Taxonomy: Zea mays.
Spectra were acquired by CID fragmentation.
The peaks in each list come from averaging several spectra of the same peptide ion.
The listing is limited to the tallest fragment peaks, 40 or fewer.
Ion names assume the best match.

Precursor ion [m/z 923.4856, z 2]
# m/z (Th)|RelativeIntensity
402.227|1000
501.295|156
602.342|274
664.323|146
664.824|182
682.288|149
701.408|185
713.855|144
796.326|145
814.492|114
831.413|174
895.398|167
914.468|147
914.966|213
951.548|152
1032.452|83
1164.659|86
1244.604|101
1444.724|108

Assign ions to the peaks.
[(402.227, "y4"), (501.295, "y5 +V"), (602.342, "y6 +T"), (701.408, "y7 +V"), (814.492, "y8 +L"), (951.548, "y9 +H"), (1164.659, "y11 +NV"), (831.413, "y15^2"), (682.288, "b6"), (796.326, "b7 +N"), (895.398, "b8 +V"), (1032.452, "b9 +H"), (1244.604, "b11 +LV"), (1444.724, "b13 +TV"), (664.323, "b12-H2O^2"), (713.855, "b13-H2O^2"), (914.468, "precursor-H2O^2"), (914.966, "precursor-NH3^2"), (664.824, "b12-H2O^2 M+1")]

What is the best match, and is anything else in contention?
ALC[+57.0215]AEHNVHLVTVPSAK
Confidence: secure

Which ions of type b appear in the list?
b6, b7, b8, b9, b11 and b13.

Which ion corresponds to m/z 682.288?
The annotation at m/z 682.288 is b6, which stands for the first 6 residues (ALCAEH), charge 1+.